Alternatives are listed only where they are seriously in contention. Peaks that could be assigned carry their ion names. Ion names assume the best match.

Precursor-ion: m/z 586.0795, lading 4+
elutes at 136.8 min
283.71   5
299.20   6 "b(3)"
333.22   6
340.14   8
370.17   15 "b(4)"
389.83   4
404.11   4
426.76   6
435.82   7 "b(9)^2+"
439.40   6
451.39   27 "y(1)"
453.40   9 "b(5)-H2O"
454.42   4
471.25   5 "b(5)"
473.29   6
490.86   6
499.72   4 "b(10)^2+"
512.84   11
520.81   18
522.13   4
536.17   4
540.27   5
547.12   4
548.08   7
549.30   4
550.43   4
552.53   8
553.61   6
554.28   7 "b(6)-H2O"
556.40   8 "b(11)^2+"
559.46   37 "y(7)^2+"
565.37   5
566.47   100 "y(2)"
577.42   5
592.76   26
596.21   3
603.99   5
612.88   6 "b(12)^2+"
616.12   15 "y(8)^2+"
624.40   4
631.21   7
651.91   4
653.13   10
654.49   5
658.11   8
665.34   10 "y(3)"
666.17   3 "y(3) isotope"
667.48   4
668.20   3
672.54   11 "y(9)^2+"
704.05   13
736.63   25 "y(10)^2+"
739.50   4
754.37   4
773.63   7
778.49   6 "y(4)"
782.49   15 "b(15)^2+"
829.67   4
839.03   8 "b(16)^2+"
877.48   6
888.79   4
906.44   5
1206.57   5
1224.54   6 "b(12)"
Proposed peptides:
- [+42.0106]-AANATTNPSQLLPLELVDK[+304.2071] [almost certain, 99%]
Modifications: acetylation on the N-terminus and a TMTpro tag on K19
Chemical formula: C97[13C]7H174N24[15N]2O34
Theoretical neutral mass: 2340.2861 Da
Precursor mass error: +1.2 ppm
Intensity explained: 55%
Backbone bonds with an ion: 11 of 18
Protein's organism: Mus musculus

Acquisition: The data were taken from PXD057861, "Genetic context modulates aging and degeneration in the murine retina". The sample derives from Mus musculus. Conditions of this sample: material: retina; mixed conditions: nine mouse strains at 4, 12 and 18 months, both sexes, plus pooled carrier channel. Peptides were produced with trypsin as the protease. Measured on Orbitrap Eclipse (CID). MS2 resolution: low (0.5 m/z tolerance).